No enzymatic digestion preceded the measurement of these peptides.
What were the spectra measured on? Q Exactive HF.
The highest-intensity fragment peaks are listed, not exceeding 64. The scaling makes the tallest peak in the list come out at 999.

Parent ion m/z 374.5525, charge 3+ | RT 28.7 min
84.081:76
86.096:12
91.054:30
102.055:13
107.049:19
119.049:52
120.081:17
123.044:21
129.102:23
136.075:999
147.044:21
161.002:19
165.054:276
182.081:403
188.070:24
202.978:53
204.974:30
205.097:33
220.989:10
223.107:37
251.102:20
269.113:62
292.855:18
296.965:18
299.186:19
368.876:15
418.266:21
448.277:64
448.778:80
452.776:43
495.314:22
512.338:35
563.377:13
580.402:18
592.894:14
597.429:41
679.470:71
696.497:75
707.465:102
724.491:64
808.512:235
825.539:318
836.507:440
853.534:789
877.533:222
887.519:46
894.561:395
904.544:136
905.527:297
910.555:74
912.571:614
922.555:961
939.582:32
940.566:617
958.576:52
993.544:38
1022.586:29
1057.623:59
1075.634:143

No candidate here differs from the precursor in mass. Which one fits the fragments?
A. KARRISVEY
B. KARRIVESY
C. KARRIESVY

B.

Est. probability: 99%
Assignments:
mz,ion
182.08,y1+
269.11,y2+
993.54,y8+
512.34,b4+
724.49,b6+
853.53,b7+
940.57,b8+
251.10,y2-H2O+
495.31,b4-NH3+
707.47,b6-NH3+
836.51,b7-NH3+
418.27,b7-H2O++
922.56,b8-H2O+
696.50,a6+
825.54,a7+
912.57,a8+
368.88,parent-NH3+++
84.08,immonium K-NH3
86.10,immonium L/I
102.06,immonium E
136.08,immonium Y